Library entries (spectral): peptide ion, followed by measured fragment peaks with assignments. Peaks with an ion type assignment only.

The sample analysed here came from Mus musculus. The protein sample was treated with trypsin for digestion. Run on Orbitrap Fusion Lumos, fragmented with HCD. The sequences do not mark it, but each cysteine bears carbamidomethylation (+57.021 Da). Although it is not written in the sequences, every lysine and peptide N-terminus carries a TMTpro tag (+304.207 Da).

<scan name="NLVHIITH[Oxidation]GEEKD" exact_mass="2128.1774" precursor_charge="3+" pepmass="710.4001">
<mz_array>1248.639 1135.557 1034.511 1017.480 881.551 881.455 768.471 749.896 740.473 717.907 695.390 631.410 603.416 566.349 532.342 504.348 497.822 441.280 419.257 384.738 305.215 251.151 223.155 215.139 187.144 110.071</mz_array>
<intensity_array>0.19 0.18 0.05 0.08 0.05 0.15 0.27 0.05 0.06 0.05 0.09 1.00 0.08 0.14 0.37 0.05 0.05 0.21 0.12 0.95 0.15 0.05 0.05 0.05 0.06 0.67</intensity_array>
<ann>"y8" "y7" "y6" "y6-NH3" "b5" "y5" "b4" "y10++" "a4" "b10++" "y3" "b3" "a3" "y2" "b2" "a2" "b6++" "b5++" "b1" "b4++" "whole tag" "int(HI)" "int(HI-CO)" "int(IT)" "int(IT-CO)" "H immonium"</ann>
</scan>
Assignment confidence: very likely

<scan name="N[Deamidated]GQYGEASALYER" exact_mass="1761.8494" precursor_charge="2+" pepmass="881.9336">
<mz_array>1343.623 1325.603 1296.640 1286.606 1183.555 1158.539 1112.524 995.480 954.451 809.416 768.386 740.390 738.380 651.347 605.324 580.311 477.262 467.225 450.200 420.241 305.215 304.161 287.135 187.071 175.119 136.076</mz_array>
<intensity_array>1.00 0.04 0.03 0.02 0.05 0.04 0.06 0.09 0.04 0.17 0.06 0.02 0.04 0.03 0.09 0.03 0.03 0.05 0.05 0.49 0.06 0.04 0.03 0.02 0.21 0.03</intensity_array>
<ann>"y12" "y12-H2O" "b10" "y11" "b9" "y10" "b8" "y9" "b6" "y7" "b4" "a4" "y6" "y5" "b3" "y4" "b2" "y3" "y3-NH3" "b1" "whole tag" "y2" "y2-NH3" "int(GE)" "y1" "Y immonium"</ann>
</scan>
Assignment confidence: near certain

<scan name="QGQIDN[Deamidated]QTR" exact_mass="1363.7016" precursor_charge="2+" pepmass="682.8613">
<mz_array>961.493 932.444 846.467 747.364 731.435 674.344 618.353 519.252 433.274 404.225 387.197 305.215 276.166 259.140 175.119 158.092</mz_array>
<intensity_array>0.24 0.30 0.23 0.08 0.11 0.12 0.24 1.00 0.27 0.86 0.07 0.37 0.08 0.09 0.24 0.08</intensity_array>
<ann>"b6" "y8" "b5" "y6" "b4" "p-NH3++" "b3" "y4" "b1" "y3" "y3-NH3" "whole tag" "y2" "y2-NH3" "y1" "y1-NH3"</ann>
</scan>
Assignment confidence: near certain